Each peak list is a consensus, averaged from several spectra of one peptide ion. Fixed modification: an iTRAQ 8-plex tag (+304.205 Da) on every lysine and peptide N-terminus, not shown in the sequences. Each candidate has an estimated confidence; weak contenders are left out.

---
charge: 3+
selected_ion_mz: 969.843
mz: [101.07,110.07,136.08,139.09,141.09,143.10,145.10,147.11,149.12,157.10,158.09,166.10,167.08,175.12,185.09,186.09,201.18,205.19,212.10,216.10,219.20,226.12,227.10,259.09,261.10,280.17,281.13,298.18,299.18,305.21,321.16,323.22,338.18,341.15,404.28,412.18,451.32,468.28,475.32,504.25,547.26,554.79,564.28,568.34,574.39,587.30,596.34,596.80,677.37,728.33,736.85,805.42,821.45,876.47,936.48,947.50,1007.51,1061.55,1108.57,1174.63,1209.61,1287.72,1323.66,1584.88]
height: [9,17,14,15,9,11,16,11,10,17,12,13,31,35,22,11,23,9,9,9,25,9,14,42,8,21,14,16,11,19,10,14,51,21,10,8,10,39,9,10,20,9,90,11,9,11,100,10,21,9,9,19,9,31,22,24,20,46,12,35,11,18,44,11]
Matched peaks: {"175.12": "y1", "338.18": "y2", "564.28": "y4", "677.37": "y5", "805.42": "y6", "876.47": "y7", "947.50": "y8", "1061.55": "y9", "1174.63": "y10", "1287.72": "y11", "1584.88": "y14", "468.28": "b1", "596.34": "b2", "821.45": "b4", "936.48": "b5", "1007.51": "b6", "1108.57": "b7", "1209.61": "b8", "1323.66": "b9", "158.09": "y1-NH3", "321.16": "y2-NH3", "547.26": "y4-NH3", "568.34": "a2", "157.10": "internal PS-CO", "167.08": "internal PS-H2O", "185.09": "internal PS", "186.09": "internal NA", "212.10": "internal NP", "216.10": "internal TN", "226.12": "internal QP", "227.10": "internal PE", "280.17": "internal PSL-H2O", "298.18": "internal PSL", "299.18": "internal LNA", "341.15": "internal PQD", "412.18": "internal PQDA", "101.07": "immonium Q", "136.08": "immonium Y", "305.21": "tag ion"}
Suggested sequence: YQPQDATTNPSLILNAAQIPEYR
Probability: 0.99
Elemental formula: C122[13C]7H203N34[15N]O41 | Calculated mass: 2906.5081 Da | Explained intensity: 74% | Cleavages seen: 18 of 22 | Protein: Transaldolase B (talB, P0A870) | Protein positions: 27-49 | Residues the ladder does not order: P3-Q4, P10-L12, P20-E21

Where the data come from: Sampled organism(s): Escherichia coli. Fragmentation method: HCD.